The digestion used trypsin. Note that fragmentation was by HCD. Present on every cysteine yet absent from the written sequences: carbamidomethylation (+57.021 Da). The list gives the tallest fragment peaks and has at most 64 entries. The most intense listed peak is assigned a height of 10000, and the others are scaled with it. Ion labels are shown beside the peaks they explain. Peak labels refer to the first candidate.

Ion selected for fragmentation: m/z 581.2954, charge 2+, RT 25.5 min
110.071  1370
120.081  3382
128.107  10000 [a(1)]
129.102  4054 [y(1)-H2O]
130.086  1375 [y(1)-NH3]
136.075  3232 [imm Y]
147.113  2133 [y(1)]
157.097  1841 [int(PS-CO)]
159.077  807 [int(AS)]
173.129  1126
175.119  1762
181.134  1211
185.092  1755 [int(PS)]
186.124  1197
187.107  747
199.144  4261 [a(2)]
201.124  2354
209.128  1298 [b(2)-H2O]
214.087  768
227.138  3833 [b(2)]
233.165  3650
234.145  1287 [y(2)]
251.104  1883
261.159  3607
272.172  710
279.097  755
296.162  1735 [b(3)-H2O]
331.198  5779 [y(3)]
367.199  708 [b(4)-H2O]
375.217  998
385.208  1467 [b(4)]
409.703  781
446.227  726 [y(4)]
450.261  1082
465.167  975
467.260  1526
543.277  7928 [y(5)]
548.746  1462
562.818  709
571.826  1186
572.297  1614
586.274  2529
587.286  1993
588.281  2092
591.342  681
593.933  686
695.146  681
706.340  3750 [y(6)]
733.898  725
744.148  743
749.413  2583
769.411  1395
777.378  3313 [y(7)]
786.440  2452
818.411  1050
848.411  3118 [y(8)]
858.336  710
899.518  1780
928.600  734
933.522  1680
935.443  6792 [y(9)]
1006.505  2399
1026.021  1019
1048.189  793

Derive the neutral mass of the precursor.
1160.576 Da, which is the difference m/z − 1.00728 multiplied by 2.

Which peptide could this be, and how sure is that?
1) [Acetyl]-LASAAYPDPSK: very high

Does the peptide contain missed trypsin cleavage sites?
There are none.

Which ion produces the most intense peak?
Peak at m/z 128.107, assigned a(1): the first residue (L), charge 1+, minus CO.

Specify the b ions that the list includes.
b2 and b4.